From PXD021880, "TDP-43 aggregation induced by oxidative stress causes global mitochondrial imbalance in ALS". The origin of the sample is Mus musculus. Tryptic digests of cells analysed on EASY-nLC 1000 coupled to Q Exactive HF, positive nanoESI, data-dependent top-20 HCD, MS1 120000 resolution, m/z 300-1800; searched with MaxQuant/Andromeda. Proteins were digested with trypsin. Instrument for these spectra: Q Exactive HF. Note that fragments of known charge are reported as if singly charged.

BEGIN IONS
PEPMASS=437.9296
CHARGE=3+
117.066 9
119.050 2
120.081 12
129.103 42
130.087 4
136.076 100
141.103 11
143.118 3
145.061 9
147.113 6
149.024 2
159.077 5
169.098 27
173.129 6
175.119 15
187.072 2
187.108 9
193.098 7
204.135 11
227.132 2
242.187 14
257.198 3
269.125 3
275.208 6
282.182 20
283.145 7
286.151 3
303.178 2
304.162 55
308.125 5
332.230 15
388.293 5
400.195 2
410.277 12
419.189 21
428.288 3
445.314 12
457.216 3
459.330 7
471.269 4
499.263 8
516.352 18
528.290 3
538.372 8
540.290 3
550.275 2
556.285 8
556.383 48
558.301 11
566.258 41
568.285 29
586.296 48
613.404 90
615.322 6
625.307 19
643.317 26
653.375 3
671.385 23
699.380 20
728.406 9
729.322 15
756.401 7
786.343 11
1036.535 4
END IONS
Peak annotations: y1 +K (147.113) | y2 +K (275.208) | y3 +L (388.293) | y4 +A (459.330) | y5 +P (556.383) | y8²⁺ +VSL (428.288) | b3 +E(cam)RG (400.195) | b4 +G (457.216) | b5 +V (556.285) | b6 +S (643.317) | b7 +L (756.401) | y1-H2O (129.103) | y1-NH3 (130.087) | y2-H2O (257.198) | b6-H2O (625.307) | a1 (159.077) | a5 (528.290) | a6 (615.322) | a7 (728.406)
Proposed peptide: E(cam)RGGVSLPALKK, toss-up
Neutral mass: 1310.767 Da